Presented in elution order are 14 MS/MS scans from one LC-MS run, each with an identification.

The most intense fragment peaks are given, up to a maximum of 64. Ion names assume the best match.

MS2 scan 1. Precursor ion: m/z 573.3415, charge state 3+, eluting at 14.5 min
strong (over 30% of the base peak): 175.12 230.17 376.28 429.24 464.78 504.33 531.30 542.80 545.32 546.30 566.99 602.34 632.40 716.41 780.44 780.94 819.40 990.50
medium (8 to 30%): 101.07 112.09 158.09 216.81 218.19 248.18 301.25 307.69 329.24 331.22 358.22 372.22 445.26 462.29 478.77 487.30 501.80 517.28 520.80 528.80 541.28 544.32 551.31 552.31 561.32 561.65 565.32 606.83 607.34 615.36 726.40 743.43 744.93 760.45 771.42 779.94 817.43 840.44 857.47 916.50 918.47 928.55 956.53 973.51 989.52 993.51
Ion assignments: 376.28: y1 +K[TMT6plex] | 716.41: y4 +PNE | 517.28: b3 +[TMT6plex]-SEA | 501.80: b5²⁺ +QK[TMT6plex] | 607.34: b7²⁺ +PN | 487.30: y2-H2O | 602.34: y3-NH3 | 101.07: immonium Q | 230.17: intact tag
Best hit: [TMT6plex]-SEAQK[TMT6plex]PNEK[TMT6plex]
Certainty: 90%
Bond coverage: 4 of 8
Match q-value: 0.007
Observed mass: 1717.003 Da
Residues the ladder does not order: S1-A3, Q4-K5, P6-N7

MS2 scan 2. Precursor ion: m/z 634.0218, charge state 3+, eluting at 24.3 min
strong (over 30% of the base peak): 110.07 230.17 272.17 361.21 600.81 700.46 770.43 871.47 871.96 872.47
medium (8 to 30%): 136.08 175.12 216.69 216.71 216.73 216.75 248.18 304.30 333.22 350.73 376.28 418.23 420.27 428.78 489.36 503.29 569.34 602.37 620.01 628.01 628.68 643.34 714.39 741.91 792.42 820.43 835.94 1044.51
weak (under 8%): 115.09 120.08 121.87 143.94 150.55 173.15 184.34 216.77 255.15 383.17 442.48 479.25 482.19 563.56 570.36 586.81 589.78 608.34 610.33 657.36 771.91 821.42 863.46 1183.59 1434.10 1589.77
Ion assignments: 376.28: y1 +K[TMT6plex] | 489.36: y2 +L | 700.46: y4 +PN | 350.73: y4²⁺ | 428.78: y5²⁺ +R | 741.91: y13²⁺ | 770.43: y14²⁺ +G | 361.21: b1 +[TMT6plex]-M | 418.23: b2 +G | 643.34: b5 +PGA | 714.39: b6 +A | 1044.51: b10 | 600.81: b11²⁺ +R | 420.27: y5-NH3²⁺ | 1183.59: b11-NH3 | 333.22: a1 | 628.01: prec-H2O³⁺ | 230.17: intact tag
Best hit: [TMT6plex]-MGPGAASGGERPNLK[TMT6plex]
Certainty: 99%
Bond coverage: 8 of 14
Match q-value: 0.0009
Observed mass: 1899.044 Da
Residues the ladder does not order: P3-A5, S7-E10, P12-N13

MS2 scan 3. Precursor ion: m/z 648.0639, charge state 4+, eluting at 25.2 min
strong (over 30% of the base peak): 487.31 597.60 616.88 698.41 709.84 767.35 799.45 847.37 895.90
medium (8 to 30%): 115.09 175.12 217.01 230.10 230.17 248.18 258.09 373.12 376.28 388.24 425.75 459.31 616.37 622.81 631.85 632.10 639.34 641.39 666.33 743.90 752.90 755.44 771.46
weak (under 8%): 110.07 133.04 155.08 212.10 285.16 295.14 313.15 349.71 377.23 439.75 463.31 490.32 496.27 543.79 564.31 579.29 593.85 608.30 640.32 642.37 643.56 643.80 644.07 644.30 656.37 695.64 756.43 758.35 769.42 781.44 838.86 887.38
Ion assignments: 175.12: y1 +R | 579.29: y7²⁺ | 622.81: y8²⁺ +S | 666.33: y9²⁺ +S | 709.84: y10²⁺ +S | 767.35: y11²⁺ +D | 847.37: y12²⁺ +C[Carbamidomethyl] | 895.90: y13²⁺ +P | 597.60: y13³⁺ | 388.24: b2 +[TMT6plex]-GT | 487.31: b3 +V | 641.39: b5 +PG | 698.41: b6 +G | 799.45: b7 +T | 758.35: y11-H2O²⁺ | 838.86: y12-NH3²⁺ | 887.38: y13-NH3²⁺ | 781.44: b7-H2O | 459.31: a3 | 771.46: a7 | 643.56: prec-H2O⁴⁺ | 643.80: prec-NH3⁴⁺ | 155.08: int. PG | 212.10: int. PGG | 230.10: int. PC[Carbamidomethyl]-CO | 258.09: int. PC[Carbamidomethyl] | 313.15: int. PGGT | 373.12: int. PC[Carbamidomethyl]D | 133.04: immonium C(cam) | 230.17: intact tag
Best hit: [TMT6plex]-GTVPGGTPC[Carbamidomethyl]DSSSGTC[Carbamidomethyl]FC[Carbamidomethyl]K[TMT6plex]R
Certainty: 99%
Bond coverage: 12 of 19
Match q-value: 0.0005
Observed mass: 2588.226 Da
Residues the ladder does not order: G1-T2, P4-G5, G14-K19

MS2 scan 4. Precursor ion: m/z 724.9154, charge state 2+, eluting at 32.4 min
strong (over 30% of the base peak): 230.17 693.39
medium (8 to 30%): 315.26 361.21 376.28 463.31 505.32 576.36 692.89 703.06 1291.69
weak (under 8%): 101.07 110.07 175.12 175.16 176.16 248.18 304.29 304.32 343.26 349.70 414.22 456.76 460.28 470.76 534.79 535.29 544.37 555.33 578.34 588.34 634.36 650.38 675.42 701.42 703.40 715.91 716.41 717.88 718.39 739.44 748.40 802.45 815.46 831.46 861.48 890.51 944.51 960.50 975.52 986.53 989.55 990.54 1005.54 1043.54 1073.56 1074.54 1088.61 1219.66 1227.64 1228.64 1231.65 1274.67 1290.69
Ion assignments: 376.28: y1 +K[TMT6plex] | 505.32: y2 +E | 634.36: y3 +E | 748.40: y4 +N | 861.48: y5 +L | 989.55: y6 +Q | 1088.61: y7 +V | 361.21: b1 +[TMT6plex]-M | 460.28: b2 +V | 588.34: b3 +Q | 701.42: b4 +L | 815.46: b5 +N | 944.51: b6 +E | 1073.56: b7 +E | 715.91: prec-H2O²⁺ | 716.41: prec-NH3²⁺ | 101.07: immonium Q | 230.17: intact tag
Best hit: [TMT6plex]-MVQLNEEK[TMT6plex]
Certainty: 99%
Bond coverage: 7 of 7
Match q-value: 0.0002
Observed mass: 1447.816 Da
Residues the ladder does not order: none

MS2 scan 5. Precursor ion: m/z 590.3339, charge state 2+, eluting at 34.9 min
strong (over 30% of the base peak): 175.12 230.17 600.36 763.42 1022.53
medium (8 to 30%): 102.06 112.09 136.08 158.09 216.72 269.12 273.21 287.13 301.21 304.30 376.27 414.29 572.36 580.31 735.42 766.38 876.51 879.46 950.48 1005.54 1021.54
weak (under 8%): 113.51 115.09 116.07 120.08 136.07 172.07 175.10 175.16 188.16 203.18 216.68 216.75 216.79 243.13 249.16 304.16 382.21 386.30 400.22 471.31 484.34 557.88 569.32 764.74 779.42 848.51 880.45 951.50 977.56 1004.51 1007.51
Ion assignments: 175.12: y1 +R | 304.16: y2 +E | 580.31: y4 +YL | 766.38: y6 +GE | 879.46: y7 +L | 301.21: b1 +[TMT6plex]-A | 414.29: b2 +L | 471.31: b3 +G | 600.36: b4 +E | 763.42: b5 +Y | 876.51: b6 +L | 1005.54: b7 +E | 158.09: y1-NH3 | 287.13: y2-NH3 | 400.22: y3-NH3 | 273.21: a1 | 386.30: a2 | 572.36: a4 | 848.51: a6 | 977.56: a7 | 243.13: int. LE | 102.06: immonium E | 112.09: immonium R-NH3 | 136.08: immonium Y | 230.17: intact tag
Best hit: [TMT6plex]-ALGEYLER
Certainty: 99%
Bond coverage: 7 of 7
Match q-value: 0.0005
Observed mass: 1178.653 Da
Residues the ladder does not order: none

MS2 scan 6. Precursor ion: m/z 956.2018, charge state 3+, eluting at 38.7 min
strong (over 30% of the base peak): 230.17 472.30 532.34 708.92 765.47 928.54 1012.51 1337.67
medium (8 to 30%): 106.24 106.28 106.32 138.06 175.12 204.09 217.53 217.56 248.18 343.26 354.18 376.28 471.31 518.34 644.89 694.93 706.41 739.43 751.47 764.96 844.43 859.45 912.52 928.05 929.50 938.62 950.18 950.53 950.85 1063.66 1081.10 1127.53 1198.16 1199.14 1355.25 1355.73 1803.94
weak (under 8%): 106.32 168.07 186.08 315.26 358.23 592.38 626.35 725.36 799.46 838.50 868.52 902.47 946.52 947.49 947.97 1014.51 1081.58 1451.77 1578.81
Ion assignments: 175.12: y1 +R | 725.36: y7 | 1012.51: y10 +STV | 1127.53: y11 +D | 1337.67: y13 +PI | 1578.81: y15 +QI | 1803.94: y17 +PQ | 902.47: y17²⁺ | 1081.10: y18²⁺ +K[TMT6plex] | 1198.16: y20²⁺ +PH | 343.26: b1 +[TMT6plex]-L | 472.30: b2 +E | 706.41: b4 +PH | 1063.66: b5 +K[TMT6plex] | 532.34: b5²⁺ | 644.89: b7²⁺ +PQ | 708.92: b8²⁺ +Q | 765.47: b9²⁺ +I | 928.05: b12²⁺ +PID | 354.18: y7-H2O²⁺ | 315.26: a1 | 950.53: prec-NH3³⁺ | 592.38: int. PHK[TMT6plex] | 230.17: intact tag
Best hit: [TMT6plex]-LEPHK[TMT6plex]PQQIPIDSTVSFGASTR
Certainty: 99%
Bond coverage: 11 of 21
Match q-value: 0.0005
Observed mass: 2865.584 Da
Residues the ladder does not order: P3-H4, P6-Q7, P10-I11, S13-V15, S16-T21

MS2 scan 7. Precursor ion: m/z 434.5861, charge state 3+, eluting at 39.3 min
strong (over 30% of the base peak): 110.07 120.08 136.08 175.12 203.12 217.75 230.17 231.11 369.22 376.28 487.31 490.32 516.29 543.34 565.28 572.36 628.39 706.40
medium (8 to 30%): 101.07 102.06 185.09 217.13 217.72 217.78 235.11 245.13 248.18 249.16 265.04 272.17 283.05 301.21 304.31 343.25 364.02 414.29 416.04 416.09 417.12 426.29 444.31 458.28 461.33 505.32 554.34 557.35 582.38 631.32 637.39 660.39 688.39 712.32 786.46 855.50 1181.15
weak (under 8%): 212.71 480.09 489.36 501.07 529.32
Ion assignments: 175.12: y1 +R | 272.17: y2 +P | 369.22: y3 +P | 516.29: y4 +F | 631.32: y5 +D | 343.25: b1 +[TMT6plex]-I | 444.31: b2 +T | 572.36: b3 +Q | 786.46: b5 +VD | 426.29: b2-H2O | 554.34: b3-H2O | 101.07: immonium Q | 120.08: immonium F | 230.17: intact tag
Best hit: [TMT6plex]-ITQVDFPPR
Certainty: 99%
Bond coverage: 8 of 8
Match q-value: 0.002
Observed mass: 1300.736 Da
Residues the ladder does not order: none

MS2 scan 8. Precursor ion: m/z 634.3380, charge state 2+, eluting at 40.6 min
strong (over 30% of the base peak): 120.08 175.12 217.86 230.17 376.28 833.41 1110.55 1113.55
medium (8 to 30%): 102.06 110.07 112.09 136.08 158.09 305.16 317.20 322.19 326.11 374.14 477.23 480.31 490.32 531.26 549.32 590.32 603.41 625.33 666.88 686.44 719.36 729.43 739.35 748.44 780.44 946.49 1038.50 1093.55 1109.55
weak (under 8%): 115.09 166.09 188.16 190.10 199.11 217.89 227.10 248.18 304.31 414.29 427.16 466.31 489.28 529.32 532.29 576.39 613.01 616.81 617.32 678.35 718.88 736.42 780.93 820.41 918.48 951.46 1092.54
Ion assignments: 175.12: y1 +R | 322.19: y2 +F | 549.32: y4 +NI | 678.35: y5 +E | 951.46: y7 +C[Carbamidomethyl]I | 317.20: b1 +[TMT6plex]-S | 477.23: b2 +C[Carbamidomethyl] | 590.32: b3 +I | 719.36: b4 +E | 833.41: b5 +N | 946.49: b6 +I | 1093.55: b7 +F | 158.09: y1-NH3 | 305.16: y2-NH3 | 532.29: y4-NH3 | 625.33: prec-H2O²⁺ | 102.06: immonium E | 112.09: immonium R-NH3 | 120.08: immonium F | 230.17: intact tag
Best hit: [TMT6plex]-SC[Carbamidomethyl]IENIFR
Certainty: 99%
Bond coverage: 7 of 7
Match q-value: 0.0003
Observed mass: 1266.661 Da
Residues the ladder does not order: none

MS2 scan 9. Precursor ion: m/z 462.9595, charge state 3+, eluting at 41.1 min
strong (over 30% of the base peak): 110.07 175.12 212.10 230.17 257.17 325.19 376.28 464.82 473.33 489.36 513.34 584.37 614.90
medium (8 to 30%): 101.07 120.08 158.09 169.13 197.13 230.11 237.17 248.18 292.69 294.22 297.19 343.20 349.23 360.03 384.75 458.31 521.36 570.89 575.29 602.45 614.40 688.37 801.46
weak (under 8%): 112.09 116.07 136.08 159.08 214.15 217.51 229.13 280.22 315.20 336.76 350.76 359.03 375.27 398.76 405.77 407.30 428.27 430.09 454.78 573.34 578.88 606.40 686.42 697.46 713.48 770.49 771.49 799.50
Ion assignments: 376.28: y1 +K[TMT6plex] | 473.33: y2 +P | 237.17: y2²⁺ | 575.29: b3 +[TMT6plex]-SEE | 688.37: b4 +I | 801.46: b5 +L | 230.17: intact tag
Best hit: [TMT6plex]-SEEILIPK[TMT6plex]
Certainty: 98%
Bond coverage: 5 of 7
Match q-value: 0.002
Observed mass: 1385.857 Da
Residues the ladder does not order: S1-E3
Probably co-isolated: [TMT6plex]-K[TMT6plex]LLDIVAR, 3+, precursor 462.65. Ions: 175.12: y1 | 458.31: y4 | 573.34: y5 | 686.42: y6 | 799.50: y7

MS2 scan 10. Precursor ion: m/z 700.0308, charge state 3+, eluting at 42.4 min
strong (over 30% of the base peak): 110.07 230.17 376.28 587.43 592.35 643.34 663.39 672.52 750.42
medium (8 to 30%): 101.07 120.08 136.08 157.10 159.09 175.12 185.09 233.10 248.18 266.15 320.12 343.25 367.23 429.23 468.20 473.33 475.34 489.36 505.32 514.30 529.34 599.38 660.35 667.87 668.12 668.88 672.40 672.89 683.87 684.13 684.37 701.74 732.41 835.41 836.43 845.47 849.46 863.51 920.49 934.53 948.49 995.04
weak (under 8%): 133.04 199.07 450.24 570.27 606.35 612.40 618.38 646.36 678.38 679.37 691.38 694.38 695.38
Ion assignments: 376.28: y1 +K[TMT6plex] | 505.32: y2 +E | 592.35: y3 +S | 663.39: y4 +A | 750.42: y5 +S | 863.51: y6 +I | 934.53: y7 +A | 849.46: y15²⁺ | 646.36: y4-NH3 | 732.41: y5-H2O | 199.07: b2-H2O | 266.15: int. PPA | 450.24: int. PSPPA | 570.27: int. PVAC[Carbamidomethyl]AA | 133.04: immonium C(cam) | 230.17: intact tag
Best hit: [Acetyl]-SSPSPPAPVAC[Carbamidomethyl]AAISASEK[TMT6plex]
Certainty: 90%
Bond coverage: 8 of 18
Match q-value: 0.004
Observed mass: 2097.071 Da
Residues the ladder does not order: S1-S4, P5-A12

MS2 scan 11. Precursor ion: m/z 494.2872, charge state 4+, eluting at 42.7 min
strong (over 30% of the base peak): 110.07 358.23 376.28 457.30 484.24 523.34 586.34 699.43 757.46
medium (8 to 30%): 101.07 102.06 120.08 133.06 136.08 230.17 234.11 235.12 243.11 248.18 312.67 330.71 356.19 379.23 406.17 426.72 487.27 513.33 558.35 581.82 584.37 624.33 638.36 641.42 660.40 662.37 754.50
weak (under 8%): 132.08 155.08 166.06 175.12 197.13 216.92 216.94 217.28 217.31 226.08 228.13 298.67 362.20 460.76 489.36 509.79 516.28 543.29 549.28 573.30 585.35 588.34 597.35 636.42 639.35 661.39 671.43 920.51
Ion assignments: 376.28: y1 +K[TMT6plex] | 523.34: y2 +F | 660.40: y3 +H | 330.71: y3²⁺ | 757.46: y4 +P | 379.23: y4²⁺ | 920.51: y5 +Y | 460.76: y5²⁺ | 581.82: y7²⁺ +NQ | 638.36: y8²⁺ +L | 358.23: b1 +[TMT6plex]-Q | 457.30: b2 +V | 586.34: b3 +E | 699.43: b4 +I | 516.28: y6-NH3²⁺ | 573.30: y7-NH3²⁺ | 558.35: a3 | 671.43: a4 | 228.13: int. LN | 235.12: int. PH | 243.11: int. NQ | 356.19: int. LNQ | 406.17: int. NQY | 101.07: immonium Q | 102.06: immonium E | 110.07: immonium H | 120.08: immonium F | 136.08: immonium Y | 230.17: intact tag
Best hit: [TMT6plex]-QVEILNQYPHFK[TMT6plex]
Certainty: 99%
Bond coverage: 10 of 11
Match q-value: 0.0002
Observed mass: 1973.120 Da
Residues the ladder does not order: N6-Q7

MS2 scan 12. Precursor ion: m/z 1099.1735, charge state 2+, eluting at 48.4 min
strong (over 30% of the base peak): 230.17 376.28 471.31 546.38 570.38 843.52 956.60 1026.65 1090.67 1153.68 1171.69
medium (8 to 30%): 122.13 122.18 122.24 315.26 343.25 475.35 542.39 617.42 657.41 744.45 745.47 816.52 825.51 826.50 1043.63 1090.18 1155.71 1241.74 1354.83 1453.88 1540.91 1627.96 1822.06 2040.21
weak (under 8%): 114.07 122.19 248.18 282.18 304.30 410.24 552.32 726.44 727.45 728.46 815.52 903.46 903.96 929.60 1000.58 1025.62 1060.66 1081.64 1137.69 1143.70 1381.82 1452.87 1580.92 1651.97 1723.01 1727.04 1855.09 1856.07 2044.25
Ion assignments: 376.28: y1 +K[TMT6plex] | 475.35: y2 +V | 546.38: y3 +A | 617.42: y4 +A | 816.52: y6 +AQ | 929.60: y7 +L | 1026.65: y8 +P | 1241.74: y10 +SQ | 1354.83: y11 +L | 727.45: y12²⁺ +V | 1627.96: y14 +SS | 1727.04: y15 +V | 1855.09: y16 +Q | 343.25: b1 +[TMT6plex]-L | 471.31: b2 +Q | 570.38: b3 +V | 657.41: b4 +S | 744.45: b5 +S | 843.52: b6 +V | 956.60: b7 +L | 1043.63: b8 +S | 1171.69: b9 +Q | 1381.82: b11 +PL | 1452.87: b12 +A | 1580.92: b13 +Q | 1651.97: b14 +A | 1723.01: b15 +A | 1822.06: b16 +V | 728.46: y5-NH3 | 1137.69: y9-NH3 | 726.44: b5-H2O | 825.51: b6-H2O | 1025.62: b8-H2O | 1153.68: b9-H2O | 315.26: a1 | 542.39: a3 | 815.52: a6 | 1143.70: a9 | 1090.67: prec-NH3²⁺ | 282.18: int. PLA | 410.24: int. QPLA | 552.32: int. PLAQAA | 230.17: intact tag
Best hit: [TMT6plex]-LQVSSVLSQPLAQAAVK[TMT6plex]
Certainty: 99%
Bond coverage: 16 of 16
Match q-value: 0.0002
Observed mass: 2196.332 Da
Residues the ladder does not order: none

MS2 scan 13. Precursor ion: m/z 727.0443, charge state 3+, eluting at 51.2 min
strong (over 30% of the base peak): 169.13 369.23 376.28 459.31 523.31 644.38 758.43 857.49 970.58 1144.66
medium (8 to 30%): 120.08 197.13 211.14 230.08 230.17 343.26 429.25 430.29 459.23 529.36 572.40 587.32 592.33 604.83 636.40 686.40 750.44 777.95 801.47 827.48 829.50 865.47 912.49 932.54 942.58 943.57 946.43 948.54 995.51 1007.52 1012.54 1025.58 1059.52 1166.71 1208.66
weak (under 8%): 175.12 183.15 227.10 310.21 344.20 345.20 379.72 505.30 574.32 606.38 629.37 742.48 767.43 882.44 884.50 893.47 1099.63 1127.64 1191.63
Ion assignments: 175.12: y1 +R | 369.23: y3 +PP | 946.43: y8 | 1059.52: y9 +I | 505.30: b3 +[TMT6plex]-GAF | 592.33: b4 +S | 893.47: b7 +PFG | 1007.52: b8 +N | 882.44: y8-CH4SO | 995.51: y9-CH4SO | 574.32: b4-H2O | 120.08: immonium F | 230.17: intact tag
Best hit: [TMT6plex]-GAFSPFGNIIDLSM[Oxidation]DPPR
Certainty: 90%
Bond coverage: 8 of 17
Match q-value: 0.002
Observed mass: 2178.111 Da
Residues the ladder does not order: G1-F3, P5-G7, D11-D15

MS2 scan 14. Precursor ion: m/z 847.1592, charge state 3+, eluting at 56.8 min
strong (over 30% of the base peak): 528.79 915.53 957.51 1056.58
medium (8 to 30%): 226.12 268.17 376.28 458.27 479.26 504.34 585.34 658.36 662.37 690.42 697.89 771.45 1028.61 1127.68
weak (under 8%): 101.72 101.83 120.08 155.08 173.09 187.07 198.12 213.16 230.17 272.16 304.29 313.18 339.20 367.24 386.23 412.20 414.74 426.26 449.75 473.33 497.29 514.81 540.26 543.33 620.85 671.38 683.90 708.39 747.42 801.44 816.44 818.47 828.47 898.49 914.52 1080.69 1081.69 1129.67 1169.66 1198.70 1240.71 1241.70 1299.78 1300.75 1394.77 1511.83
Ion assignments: 376.28: y1 +K[TMT6plex] | 504.34: y2 +Q | 690.42: y3 +W | 818.47: y4 +Q | 915.53: y5 +P | 458.27: y5²⁺ | 1028.61: y6 +I | 514.81: y6²⁺ | 1127.68: y7 +V | 1299.78: y9 +TA | 543.33: b3 +[TMT6plex]-EIA | 658.36: b4 +D | 771.45: b5 +L | 828.47: b6 +G | 957.51: b7 +E | 1056.58: b8 +V | 1169.66: b9 +L | 1240.71: b10 +A | 801.44: y4-NH3 | 898.49: y5-NH3 | 449.75: y5-NH3²⁺ | 1394.77: b12-H2O | 155.08: int. AT-H2O | 173.09: int. AT | 187.07: int. AD | 198.12: int. PQ-CO | 213.16: int. VL | 226.12: int. PQ | 272.16: int. TAV | 339.20: int. IPQ | 412.20: int. PQW | 540.26: int. PQWQ | 230.17: intact tag
Best hit: [TMT6plex]-EIADLGEVLATAVIPQWQK[TMT6plex]
Certainty: 99%
Bond coverage: 15 of 18
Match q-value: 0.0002
Observed mass: 2538.456 Da
Residues the ladder does not order: E1-A3, T11-A12

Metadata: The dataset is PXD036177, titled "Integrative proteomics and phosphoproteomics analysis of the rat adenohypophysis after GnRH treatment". Species: Rattus norvegicus. The sample: material: adenohypophysis; multiplexed conditions: negative control and GnRH (gonadorelin) treated. Digestion enzyme: trypsin. Acquisition details: instrument Q Exactive HF, fragmentation HCD.